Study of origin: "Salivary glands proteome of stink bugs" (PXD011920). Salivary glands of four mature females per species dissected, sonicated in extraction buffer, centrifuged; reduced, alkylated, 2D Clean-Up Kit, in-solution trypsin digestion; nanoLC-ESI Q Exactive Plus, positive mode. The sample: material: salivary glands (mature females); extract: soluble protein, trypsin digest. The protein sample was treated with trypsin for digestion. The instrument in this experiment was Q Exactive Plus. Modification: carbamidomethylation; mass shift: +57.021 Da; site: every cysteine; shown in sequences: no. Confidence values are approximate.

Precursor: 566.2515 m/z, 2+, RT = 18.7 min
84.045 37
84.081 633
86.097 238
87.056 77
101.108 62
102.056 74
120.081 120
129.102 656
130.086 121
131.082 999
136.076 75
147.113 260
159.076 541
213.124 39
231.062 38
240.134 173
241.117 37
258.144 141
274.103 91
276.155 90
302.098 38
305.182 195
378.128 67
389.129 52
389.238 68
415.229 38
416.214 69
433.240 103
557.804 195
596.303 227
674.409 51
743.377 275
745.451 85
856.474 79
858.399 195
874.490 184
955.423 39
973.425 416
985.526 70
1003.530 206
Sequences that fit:
1) SADDFYQGTK, probability 0.99
Backbone bonds with an ion: 7 of 9; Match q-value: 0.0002; Observed mass: 1130.488 Da
Fragment assignments: [(84.045, "immonium Q-NH3"), (84.081, "immonium K-NH3"), (101.108, "immonium K"), (120.081, "immonium F"), (129.102, "y1-H2O"), (130.086, "y1-NH3"), (131.082, "a2"), (136.076, "immonium Y"), (147.113, "y1"), (159.076, "b2"), (231.062, "int(DD)"), (274.103, "b3"), (302.098, "int(ADD)"), (305.182, "y3"), (378.128, "int(DDF)"), (389.129, "b4"), (415.229, "y4-H2O"), (416.214, "y4-NH3"), (433.240, "y4"), (596.303, "y5"), (743.377, "y6"), (858.399, "y7"), (955.423, "y8-H2O"), (973.425, "y8")]
Likely co-fragmented peptide: KEEAATLLEK [z=2] - b2 258.144, y2 276.155, y3 389.238, y6 674.409, b8 856.474, y8 874.490, b9 985.526, y9 1003.530